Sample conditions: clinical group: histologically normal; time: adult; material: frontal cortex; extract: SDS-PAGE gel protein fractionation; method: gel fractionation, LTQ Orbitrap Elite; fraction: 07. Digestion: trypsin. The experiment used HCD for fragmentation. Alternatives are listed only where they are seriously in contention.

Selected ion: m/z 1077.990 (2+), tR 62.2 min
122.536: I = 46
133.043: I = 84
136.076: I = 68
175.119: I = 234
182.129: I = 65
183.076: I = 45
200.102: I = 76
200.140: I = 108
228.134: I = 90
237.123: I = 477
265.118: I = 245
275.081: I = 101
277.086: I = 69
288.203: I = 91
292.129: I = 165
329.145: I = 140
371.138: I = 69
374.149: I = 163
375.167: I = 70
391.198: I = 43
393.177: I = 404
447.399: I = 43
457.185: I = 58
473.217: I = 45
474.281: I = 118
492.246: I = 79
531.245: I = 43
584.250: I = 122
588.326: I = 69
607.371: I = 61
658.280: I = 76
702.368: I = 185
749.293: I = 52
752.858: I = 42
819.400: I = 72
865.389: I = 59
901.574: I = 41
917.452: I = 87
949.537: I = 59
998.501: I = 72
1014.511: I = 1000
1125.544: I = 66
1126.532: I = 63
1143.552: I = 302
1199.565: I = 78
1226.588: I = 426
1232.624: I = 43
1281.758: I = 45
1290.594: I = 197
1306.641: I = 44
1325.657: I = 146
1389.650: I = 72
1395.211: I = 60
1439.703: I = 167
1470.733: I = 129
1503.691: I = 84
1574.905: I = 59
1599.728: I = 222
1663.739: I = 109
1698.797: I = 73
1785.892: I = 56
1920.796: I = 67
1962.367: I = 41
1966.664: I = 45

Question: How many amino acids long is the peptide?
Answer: A total of 17 residues.

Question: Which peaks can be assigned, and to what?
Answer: 175.119 y1 +R; 288.203 y2 +L; 474.281 y3 +W; 588.326 y4 +N; 702.368 y5 +N; 917.452 y7 +SQ; 1014.511 y8 +P; 1143.552 y9 +E; 1290.594 y10 +M(ox); 1389.650 y11 +V; 1503.691 y12 +N; 1663.739 y13 +C(cam); 265.118 b2 +TY; 393.177 b3 +Q; 492.246 b4 +V; 865.389 b7 +C(cam)NV; 1125.544 y9-H2O; 1126.532 y9-NH3; 1226.588 y10-CH4SO; 1325.657 y11-CH4SO; 1439.703 y12-CH4SO; 1599.728 y13-CH4SO; 1698.797 y14-CH4SO; 375.167 b3-H2O; 749.293 b6-NH3; 237.123 a2; 200.140 int. QV-CO; 228.134 int. QV; 275.081 int. C(cam)N; 277.086 int. M(ox)E; 292.129 int. YQ; 374.149 int. VC(cam)N; 391.198 int. YQV; 473.217 int. VC(cam)NV; 133.043 immonium C(cam); 136.076 immonium Y

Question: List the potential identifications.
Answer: TYQVC(cam)NVM(ox)EPSQNNWLR
Certainty: 99%
Not ruled out: none found